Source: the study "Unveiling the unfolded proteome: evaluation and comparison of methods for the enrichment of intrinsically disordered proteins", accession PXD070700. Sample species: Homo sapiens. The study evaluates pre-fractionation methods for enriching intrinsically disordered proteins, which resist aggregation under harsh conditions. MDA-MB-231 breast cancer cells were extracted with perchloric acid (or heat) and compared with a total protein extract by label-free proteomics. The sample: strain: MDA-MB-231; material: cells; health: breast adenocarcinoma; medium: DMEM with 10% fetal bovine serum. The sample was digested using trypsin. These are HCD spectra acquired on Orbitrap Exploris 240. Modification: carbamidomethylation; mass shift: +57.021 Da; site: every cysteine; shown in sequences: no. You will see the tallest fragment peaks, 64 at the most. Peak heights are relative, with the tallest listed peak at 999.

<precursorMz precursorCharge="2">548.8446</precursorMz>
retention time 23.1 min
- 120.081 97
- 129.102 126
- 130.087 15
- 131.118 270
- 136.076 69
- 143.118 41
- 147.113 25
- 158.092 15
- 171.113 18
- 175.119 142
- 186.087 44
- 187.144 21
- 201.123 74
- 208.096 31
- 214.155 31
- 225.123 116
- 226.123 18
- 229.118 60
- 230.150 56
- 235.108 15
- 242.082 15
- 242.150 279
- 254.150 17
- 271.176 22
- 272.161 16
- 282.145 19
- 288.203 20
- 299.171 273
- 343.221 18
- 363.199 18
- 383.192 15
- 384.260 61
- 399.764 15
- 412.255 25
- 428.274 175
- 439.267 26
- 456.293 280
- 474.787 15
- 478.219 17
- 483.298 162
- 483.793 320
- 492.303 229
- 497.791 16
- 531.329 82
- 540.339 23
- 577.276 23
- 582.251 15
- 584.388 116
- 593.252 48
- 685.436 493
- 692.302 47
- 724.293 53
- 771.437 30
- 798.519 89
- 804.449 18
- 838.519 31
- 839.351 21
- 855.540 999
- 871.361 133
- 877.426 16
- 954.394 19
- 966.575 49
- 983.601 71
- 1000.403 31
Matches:
1) LQGLPTALKR: fair, 70%
Measured neutral mass: 1095.675 Da
Annotated peaks:
  143.118 int. GL-CO
  158.092 y1-NH3
  171.113 int. GL
  175.119 y1
  186.087 int. QG
  214.155 a2
  225.123 b2-NH3
  242.150 b2
  271.176 a3
  282.145 b3-NH3
  299.171 b3
  343.221 y6++
  384.260 a4
  399.764 y7++
  412.255 b4
  428.274 y8++
  483.298 y9-H2O++
  483.793 y9-NH3++
  492.303 y9++
  685.436 y6
  798.519 y7
  838.519 y8-NH3
  855.540 y8
  966.575 y9-NH3
  983.601 y9